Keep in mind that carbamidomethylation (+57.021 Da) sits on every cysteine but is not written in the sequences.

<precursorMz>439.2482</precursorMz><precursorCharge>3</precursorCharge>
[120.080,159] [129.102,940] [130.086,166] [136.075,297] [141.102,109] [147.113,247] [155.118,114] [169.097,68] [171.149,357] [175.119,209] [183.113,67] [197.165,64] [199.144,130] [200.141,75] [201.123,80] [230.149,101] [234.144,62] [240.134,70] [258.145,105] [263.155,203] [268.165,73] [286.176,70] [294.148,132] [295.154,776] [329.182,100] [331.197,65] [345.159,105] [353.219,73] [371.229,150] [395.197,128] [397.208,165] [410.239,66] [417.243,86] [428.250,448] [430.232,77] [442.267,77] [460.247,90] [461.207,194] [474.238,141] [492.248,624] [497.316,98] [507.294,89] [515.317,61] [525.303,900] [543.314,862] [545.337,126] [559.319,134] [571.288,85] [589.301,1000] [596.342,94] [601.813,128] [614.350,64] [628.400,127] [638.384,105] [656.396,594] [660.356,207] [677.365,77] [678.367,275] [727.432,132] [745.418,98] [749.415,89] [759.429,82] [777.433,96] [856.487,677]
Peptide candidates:
#1 KEITALAPPTM[Oxidation]K | very high, 99%
Modifications: oxidation on M11; Formula: C58H102N14O18S; Theoretical neutral mass: 1314.7217 Da; Mass error: +0.8 ppm; Matched intensity: 64%; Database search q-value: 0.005
Peak annotations: y1-H2O at 129.102 | y1-NH3 at 130.086 | internal AP-CO at 141.102 | y1 at 147.113 | internal AP at 169.097 | a2 at 230.149 | b2-H2O at 240.134 | b2 at 258.145 | b5-H2O 2+ at 263.155 | internal ITA-H2O at 268.165 | internal ITA at 286.176 | y2 at 294.148 | y5 2+ at 295.154 | y3-CH4SO at 331.197 | b3-H2O at 353.219 | b3 at 371.229 | y3 at 395.197 | y4-CH4SO at 428.250 | y4-H2O at 474.238 | y4 at 492.248 | a5 at 515.317 | b5-H2O at 525.303 | b5 at 543.314 | y5-H2O at 571.288 | y5 at 589.301 | y6-CH4SO at 596.342 | a6 at 628.400 | b6-H2O at 638.384 | b6 at 656.396 | b7 at 727.432

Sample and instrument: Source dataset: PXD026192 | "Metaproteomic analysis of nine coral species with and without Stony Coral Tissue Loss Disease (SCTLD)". Sample conditions: organism: Meandrina meandrites; material: coral nubbin (tissue with skeleton). Enzymatic digestion was performed using trypsin. Instrument of acquisition: Orbitrap Fusion Lumos.